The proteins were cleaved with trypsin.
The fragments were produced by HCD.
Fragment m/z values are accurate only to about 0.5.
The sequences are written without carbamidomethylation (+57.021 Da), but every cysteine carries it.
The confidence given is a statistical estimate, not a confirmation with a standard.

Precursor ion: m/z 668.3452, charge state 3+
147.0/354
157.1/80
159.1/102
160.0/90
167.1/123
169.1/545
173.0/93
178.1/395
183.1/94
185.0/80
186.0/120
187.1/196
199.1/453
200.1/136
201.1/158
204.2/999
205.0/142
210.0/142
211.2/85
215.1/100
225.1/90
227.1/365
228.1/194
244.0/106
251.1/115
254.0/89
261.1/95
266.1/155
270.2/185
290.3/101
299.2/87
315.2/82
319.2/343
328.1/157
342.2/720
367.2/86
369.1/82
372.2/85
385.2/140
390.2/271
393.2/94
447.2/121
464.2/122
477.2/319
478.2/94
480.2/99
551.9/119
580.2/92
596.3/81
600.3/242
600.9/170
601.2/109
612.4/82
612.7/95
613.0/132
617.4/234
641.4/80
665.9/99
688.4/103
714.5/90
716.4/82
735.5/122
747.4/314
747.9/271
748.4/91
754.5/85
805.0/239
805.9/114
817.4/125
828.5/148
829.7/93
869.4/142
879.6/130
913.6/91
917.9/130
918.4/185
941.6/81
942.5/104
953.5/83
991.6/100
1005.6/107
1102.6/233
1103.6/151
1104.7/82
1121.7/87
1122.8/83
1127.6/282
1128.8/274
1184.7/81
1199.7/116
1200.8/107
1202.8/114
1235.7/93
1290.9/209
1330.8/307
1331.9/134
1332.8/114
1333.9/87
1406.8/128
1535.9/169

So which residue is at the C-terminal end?
Lysine (K).

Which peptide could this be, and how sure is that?
PAPEDYPLFRTVNIADGK
Confidence in the match: 99%

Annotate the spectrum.
204.2: y2
169.1: b2
147.0: y1
319.2: y3
747.4: y13 2+
1330.8: y12
390.2: y4
600.3: y6-NH3
805.0: y14 2+
617.4: y6
266.1: b3
869.4: y15 2+
1331.9: y12 iso1
917.9: y16 2+
817.4: y8
665.9: y12 2+
580.2: y15 3+
372.2: y4-H2O
953.5: y17 2+
716.4: y7

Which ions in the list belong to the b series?
b2 and b3.